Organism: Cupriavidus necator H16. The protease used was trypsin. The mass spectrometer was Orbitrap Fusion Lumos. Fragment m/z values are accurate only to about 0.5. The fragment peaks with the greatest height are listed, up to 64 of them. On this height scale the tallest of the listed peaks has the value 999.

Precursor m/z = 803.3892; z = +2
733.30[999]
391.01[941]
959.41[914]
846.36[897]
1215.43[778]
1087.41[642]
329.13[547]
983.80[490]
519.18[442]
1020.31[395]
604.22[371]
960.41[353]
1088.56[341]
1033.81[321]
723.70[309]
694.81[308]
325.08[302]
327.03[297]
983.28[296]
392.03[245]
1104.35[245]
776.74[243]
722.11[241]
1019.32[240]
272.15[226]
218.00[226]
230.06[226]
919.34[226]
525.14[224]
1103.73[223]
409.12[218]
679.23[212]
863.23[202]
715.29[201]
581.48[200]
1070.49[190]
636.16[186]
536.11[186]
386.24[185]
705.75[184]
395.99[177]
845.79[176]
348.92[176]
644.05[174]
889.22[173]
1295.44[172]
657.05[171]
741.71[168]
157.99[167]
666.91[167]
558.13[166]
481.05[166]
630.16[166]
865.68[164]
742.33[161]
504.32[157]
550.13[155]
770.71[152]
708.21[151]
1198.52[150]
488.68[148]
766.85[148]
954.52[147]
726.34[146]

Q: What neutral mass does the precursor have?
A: It comes to 1604.764 Da, via (m/z − 1.00728) × 2.

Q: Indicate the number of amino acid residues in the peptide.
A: It has 13 residues.

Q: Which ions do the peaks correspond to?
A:
272.15: y2+
329.13: y3+
604.22: y5+
733.30: y6+
846.36: y7+
959.41: y8+
1087.41: y9+
1215.43: y10+
391.01: b3+
519.18: b4+
157.99: y1-NH3+
715.29: y6-H2O+
1070.49: y9-NH3+
1198.52: y10-NH3+
630.16: b5-NH3+
742.33: b6-H2O+
392.03: b3+ isotope
960.41: y8+ isotope
1088.56: y9+ isotope

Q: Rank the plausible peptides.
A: M[Oxidation]DQQQLLEQFGPR
P(correct): 0.99
Runners-up: none found

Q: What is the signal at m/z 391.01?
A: m/z 391.01 = b3+; the first 3 residues (MDQ), charge 1+.

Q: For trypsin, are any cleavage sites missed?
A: None present.

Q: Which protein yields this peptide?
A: Electron transfer flavoprotein-ubiquinone oxidoreductase (fixC, Q0KC07), residues 1 to 13.